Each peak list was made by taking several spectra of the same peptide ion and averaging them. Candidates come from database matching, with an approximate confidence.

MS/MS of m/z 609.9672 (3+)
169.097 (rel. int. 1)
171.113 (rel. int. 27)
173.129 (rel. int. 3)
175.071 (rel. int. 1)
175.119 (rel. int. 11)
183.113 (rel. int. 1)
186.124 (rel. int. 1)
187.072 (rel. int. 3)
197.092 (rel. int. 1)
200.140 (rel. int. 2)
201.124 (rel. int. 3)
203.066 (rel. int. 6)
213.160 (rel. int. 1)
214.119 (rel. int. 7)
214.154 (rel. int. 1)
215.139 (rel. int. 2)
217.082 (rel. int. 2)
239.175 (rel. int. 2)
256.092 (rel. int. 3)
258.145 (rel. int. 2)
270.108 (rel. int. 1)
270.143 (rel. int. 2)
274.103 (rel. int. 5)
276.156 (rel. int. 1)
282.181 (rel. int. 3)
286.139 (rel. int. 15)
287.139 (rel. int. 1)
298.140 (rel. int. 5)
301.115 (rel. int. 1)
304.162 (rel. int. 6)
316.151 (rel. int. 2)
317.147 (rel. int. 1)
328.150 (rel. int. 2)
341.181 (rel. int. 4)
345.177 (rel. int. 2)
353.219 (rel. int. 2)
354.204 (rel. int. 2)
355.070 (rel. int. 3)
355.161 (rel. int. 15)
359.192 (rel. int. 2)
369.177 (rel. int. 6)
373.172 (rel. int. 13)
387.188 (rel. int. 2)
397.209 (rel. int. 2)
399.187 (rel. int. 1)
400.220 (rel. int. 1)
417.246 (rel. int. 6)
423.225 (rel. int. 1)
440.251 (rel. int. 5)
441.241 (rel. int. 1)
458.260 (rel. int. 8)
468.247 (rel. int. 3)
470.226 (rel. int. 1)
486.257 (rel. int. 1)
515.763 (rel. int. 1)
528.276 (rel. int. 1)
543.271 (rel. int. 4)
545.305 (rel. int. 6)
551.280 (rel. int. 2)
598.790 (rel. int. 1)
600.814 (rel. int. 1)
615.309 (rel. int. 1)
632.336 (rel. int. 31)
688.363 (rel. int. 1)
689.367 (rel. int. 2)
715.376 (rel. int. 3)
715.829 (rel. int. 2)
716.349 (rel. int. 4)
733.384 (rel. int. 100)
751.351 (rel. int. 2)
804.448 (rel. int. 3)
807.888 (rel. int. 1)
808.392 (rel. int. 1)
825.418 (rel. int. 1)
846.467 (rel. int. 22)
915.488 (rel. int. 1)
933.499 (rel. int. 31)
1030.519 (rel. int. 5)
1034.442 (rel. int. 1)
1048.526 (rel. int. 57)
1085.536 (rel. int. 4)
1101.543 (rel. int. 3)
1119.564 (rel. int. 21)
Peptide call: VNLASEEPYHNALNEK (prob. 0.90)
Modified residues: none
Calculated mass: 1826.8799 Da
Backbone bonds with an ion: 7 of 15
Protein match: Universal stress protein E (uspE, P0AAC0)
Taxon: Escherichia coli
Residues the ladder does not order: V1-N2, S5-E7, P8-Y9, N11-N14, E15-K16
Interpreted peaks: 186.124 -> a2, 197.092 -> b2-17, 214.119 -> b2, 258.145 -> y2-18, 276.156 -> y2, 373.172 -> y3-17, 468.247 -> b5-17, 486.257 -> y4-17, 543.271 -> y9(2+), 598.790 -> y10-18(2+), 688.363 -> y6, 715.829 -> y12(2+), 751.351 -> y13(2+), 807.888 -> y14(2+), 808.392 -> y7-17, 825.418 -> y7, 1085.536 -> y9

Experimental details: The analysed material came from Escherichia coli. Method used for fragmentation: HCD.